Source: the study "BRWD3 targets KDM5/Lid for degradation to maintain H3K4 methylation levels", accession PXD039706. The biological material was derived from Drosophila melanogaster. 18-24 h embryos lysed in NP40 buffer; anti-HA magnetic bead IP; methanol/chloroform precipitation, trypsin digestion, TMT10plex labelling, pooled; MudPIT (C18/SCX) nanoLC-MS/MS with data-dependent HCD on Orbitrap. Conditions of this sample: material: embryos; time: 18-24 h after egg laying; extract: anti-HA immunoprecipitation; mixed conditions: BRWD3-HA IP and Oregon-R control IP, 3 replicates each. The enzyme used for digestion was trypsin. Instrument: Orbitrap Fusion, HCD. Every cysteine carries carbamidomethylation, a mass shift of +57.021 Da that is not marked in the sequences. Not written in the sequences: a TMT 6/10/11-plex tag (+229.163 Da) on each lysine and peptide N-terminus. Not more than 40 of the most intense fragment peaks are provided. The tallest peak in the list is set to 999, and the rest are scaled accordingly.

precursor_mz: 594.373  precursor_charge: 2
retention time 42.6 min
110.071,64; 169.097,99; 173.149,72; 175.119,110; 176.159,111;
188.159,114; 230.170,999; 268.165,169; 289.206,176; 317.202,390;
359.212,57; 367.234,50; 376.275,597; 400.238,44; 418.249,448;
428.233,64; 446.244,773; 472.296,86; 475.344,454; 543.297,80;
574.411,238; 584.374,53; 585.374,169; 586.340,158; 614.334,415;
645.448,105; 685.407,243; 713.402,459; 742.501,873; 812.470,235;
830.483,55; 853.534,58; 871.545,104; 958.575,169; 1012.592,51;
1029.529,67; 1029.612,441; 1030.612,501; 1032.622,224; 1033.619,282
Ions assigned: 169.097 (internal-PA), 230.170 (tag ion), 268.165 (internal-PAV), 289.206 (a1), 317.202 (b1), 367.234 (internal-PAVV), 376.275 (y1), 418.249 (a2), 428.233 (b2-H2O), 446.244 (b2), 475.344 (y2), 543.297 (b3), 574.411 (y3), 586.340 (a4), 614.334 (b4), 645.448 (y4), 685.407 (a5), 713.402 (b5), 742.501 (y5), 812.470 (b6), 853.534 (y6-H2O), 871.545 (y6)
Candidates, best first:
  SEPAVVK (confidence 99%)
Mods: only the fixed ones | Share of listed intensity explained: 73% | Cleavages seen: 6 of 6 | Order not fixed by the main ion series: none